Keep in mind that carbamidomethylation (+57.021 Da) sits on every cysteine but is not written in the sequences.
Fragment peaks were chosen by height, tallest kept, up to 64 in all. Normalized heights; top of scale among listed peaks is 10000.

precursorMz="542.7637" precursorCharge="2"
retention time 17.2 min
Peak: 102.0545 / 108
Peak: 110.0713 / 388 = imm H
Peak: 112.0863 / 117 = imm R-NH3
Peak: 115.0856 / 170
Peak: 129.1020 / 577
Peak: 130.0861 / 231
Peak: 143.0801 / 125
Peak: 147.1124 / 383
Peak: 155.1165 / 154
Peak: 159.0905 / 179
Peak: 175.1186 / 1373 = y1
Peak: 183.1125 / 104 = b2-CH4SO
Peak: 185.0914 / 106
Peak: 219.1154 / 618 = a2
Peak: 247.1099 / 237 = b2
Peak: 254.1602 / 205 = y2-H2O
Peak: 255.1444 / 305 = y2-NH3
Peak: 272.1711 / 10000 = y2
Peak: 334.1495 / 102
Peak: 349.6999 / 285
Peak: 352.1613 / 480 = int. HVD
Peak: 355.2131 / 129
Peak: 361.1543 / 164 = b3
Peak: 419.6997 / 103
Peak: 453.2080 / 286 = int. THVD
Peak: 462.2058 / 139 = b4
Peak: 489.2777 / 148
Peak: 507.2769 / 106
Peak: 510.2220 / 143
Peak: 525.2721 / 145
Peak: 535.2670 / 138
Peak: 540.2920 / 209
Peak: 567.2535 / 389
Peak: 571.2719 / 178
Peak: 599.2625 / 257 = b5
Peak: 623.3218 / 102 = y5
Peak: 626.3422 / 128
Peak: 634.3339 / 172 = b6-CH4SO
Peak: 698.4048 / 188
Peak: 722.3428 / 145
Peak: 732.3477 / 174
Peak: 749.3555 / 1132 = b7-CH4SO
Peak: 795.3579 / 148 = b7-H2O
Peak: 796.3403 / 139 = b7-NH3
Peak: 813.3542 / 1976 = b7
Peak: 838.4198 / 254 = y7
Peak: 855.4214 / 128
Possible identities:
#1 M(ox)VNTHVDPR - confident, 99%
Modifications: oxidation on M1
Elemental formula: C44H73N15O15S
Calculated mass: 1083.5131 Da
Error: -0.3 ppm
Backbone bonds with an ion: 6 of 8
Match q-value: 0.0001
Protein: non-specific serine/threonine protein kinase (AXG93_3960s1100, A0A176VIS6)
Location: 633-641
Species: Marchantia polymorpha
Residues whose order the peaks leave open: M1-V2, V6-D7

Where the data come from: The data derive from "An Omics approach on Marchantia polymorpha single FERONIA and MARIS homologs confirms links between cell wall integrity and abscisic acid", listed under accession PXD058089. The analysed material came from Marchantia polymorpha. Sample details: run type: fraction series; material: thallus with rhizoids; pooled conditions: Tak-1, Tak-2, Mpfer-1, Mpmri-1; extract: strong cation exchange fractionation; fraction: SCX fraction 7. Digestion of the proteins employed trypsin. Fragmentation by HCD; spectra measured on Q Exactive Plus.